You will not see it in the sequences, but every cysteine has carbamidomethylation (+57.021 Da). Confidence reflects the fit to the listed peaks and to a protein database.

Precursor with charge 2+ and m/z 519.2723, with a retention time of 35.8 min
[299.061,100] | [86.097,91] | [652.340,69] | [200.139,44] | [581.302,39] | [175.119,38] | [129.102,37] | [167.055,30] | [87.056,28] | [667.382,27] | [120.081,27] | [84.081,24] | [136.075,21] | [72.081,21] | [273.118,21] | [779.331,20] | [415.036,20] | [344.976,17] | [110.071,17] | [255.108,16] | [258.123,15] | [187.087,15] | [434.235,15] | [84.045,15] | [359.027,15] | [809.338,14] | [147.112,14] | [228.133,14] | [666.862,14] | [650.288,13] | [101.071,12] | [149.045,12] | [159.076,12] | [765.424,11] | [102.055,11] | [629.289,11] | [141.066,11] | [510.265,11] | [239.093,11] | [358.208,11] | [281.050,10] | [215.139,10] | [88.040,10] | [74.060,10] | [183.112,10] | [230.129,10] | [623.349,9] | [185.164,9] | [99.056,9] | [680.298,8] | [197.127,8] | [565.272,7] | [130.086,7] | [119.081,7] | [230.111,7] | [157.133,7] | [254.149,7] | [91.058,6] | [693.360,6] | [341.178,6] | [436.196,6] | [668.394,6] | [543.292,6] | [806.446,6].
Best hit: GTNIAFSATR (99%)
PTMs: none
Calculated mass: 1036.5302 Da
Precursor error: -0.1 ppm
Share of listed intensity explained: 35%
Cleavages seen: 6 of 9
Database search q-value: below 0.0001
Residues the ladder does not order: G1-T2, S7-T9
Assigned peaks: T immonium 74.060, L/I immonium 86.097, N immonium 87.056, F immonium 120.081, b2-H2O 141.066, b2 159.076, y1 175.119, b3-H2O 255.108, b3 273.118, y4 434.235, prec-H2O²⁺ 510.265, y5 581.302, y6 652.340, y7 765.424

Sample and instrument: The biological material was derived from Nasonia vitripennis. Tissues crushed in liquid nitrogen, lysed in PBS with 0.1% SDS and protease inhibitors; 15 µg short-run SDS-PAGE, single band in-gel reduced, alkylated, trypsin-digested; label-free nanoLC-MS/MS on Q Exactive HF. Proteins were digested with trypsin. Source instrument: Q Exactive HF.